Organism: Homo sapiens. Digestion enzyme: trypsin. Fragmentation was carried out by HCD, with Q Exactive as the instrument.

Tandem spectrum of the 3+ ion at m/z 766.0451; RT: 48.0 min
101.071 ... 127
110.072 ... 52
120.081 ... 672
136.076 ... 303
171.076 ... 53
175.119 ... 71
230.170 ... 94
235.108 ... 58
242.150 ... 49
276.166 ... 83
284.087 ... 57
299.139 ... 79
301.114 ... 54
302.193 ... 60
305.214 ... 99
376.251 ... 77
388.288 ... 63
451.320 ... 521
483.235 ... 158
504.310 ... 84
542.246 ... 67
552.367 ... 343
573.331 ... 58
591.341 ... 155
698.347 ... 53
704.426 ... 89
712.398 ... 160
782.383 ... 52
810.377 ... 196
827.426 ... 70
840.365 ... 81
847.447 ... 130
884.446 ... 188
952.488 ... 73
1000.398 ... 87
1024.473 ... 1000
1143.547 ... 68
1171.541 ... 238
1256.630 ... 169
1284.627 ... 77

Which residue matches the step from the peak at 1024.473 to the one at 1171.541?
For a gap of 147.068, the match is phenylalanine (F), with residue mass 147.068.

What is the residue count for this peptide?
Its length is 16 residues.

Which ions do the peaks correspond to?
b8 1024.473
F immonium 120.081
y1 451.320
y2 552.367
Y immonium 136.076
b9 1171.541
b6 810.377
y5 884.446
a10 1256.630
y3 712.398
b3 483.235
Q immonium 101.071
tag ion 305.214
a2 299.139
b10 1284.627
y4 827.426
a9 1143.547
int(PTEVD) 542.246
int(QGD) 301.114
a6 782.383
int(LQ) 242.150

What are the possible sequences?
YYRPTEVDFLQGDC[Carbamidomethyl]TK[TMTpro]
Confidence: very high